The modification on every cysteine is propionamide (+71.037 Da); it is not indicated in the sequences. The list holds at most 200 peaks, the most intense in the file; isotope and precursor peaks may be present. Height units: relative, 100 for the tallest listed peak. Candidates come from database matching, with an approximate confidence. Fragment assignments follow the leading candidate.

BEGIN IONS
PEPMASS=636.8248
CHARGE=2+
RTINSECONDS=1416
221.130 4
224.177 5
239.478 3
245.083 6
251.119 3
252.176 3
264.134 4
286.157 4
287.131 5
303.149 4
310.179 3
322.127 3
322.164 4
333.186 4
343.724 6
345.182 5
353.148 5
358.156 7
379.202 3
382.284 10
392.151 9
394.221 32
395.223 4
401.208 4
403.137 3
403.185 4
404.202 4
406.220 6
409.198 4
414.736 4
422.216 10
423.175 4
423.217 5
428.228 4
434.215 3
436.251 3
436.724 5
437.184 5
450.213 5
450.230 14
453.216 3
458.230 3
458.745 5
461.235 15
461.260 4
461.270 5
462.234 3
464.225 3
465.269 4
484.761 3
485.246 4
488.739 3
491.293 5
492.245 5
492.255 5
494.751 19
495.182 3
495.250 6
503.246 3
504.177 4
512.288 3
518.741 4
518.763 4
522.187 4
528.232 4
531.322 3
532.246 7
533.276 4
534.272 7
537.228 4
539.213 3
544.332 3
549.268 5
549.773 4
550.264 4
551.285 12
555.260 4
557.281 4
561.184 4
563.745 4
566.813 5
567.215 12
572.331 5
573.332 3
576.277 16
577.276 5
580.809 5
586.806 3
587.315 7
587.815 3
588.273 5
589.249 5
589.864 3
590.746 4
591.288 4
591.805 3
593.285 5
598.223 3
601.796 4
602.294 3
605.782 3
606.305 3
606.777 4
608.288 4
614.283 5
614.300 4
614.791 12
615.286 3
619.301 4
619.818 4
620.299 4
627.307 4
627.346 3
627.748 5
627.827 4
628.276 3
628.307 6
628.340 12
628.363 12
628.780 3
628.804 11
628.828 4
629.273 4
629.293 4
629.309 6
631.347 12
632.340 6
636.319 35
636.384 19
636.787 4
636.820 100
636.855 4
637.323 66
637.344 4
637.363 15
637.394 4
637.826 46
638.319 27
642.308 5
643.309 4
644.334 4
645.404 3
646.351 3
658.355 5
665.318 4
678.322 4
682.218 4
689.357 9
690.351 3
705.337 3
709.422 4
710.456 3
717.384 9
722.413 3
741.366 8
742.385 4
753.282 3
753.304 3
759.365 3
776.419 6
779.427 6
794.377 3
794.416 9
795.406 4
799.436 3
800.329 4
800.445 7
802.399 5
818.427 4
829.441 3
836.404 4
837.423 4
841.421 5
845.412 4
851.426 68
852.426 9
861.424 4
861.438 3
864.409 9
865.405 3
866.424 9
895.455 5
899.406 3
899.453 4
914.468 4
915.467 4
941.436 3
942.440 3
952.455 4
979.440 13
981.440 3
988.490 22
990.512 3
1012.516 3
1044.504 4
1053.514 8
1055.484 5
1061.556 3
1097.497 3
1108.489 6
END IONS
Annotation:
m/z 461.235: y5
m/z 631.347: y7 +VA
m/z 794.416: y8 +Y
m/z 851.426: y9 +G
m/z 988.490: y10 +H
m/z 494.751: y10 2+
m/z 551.285: y11 2+ +L
m/z 422.216: b4
m/z 642.308: b6 +GY
m/z 741.366: b7 +V
m/z 941.436: b9 +AE
m/z 1055.484: b11 +GG
m/z 404.202: b4-H2O
m/z 981.440: b10-NH3
m/z 555.260: b12-NH3 2+
m/z 394.221: a4
m/z 627.827: p-H2O 2+
m/z 628.307: p-NH3 2+
m/z 636.820: p 2+
m/z 395.223: a4 M+1
m/z 423.217: b4 M+1
m/z 495.250: y10 2+ M+1
m/z 637.323: p 2+ M+1
m/z 643.309: b6 M+1
m/z 852.426: y9 M+1
m/z 942.440: b9 M+1
Peptide call: GNLHGYVAEGGAK [firm, 99%]
PTMs: none
Precursor mass error: +7.2 ppm
Backbone bonds with an ion: 9 of 12
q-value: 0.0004
From protein: Aldehyde dehydrogenase family 16 member A1 (ALDH16A1, Q8IZ83)
Residues: 552-564
Protein's organism: Homo sapiens
Cleavage: one end was not made by the enzyme

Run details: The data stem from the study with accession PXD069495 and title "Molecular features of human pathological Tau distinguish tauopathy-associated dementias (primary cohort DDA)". The sample is from Homo sapiens. Sample details: material: cerebral cortex; clinical group: Alzheimer disease; extract: sarkosyl-insoluble fraction. Digestion of the proteins employed trypsin. The measurements were made on timsTOF Pro.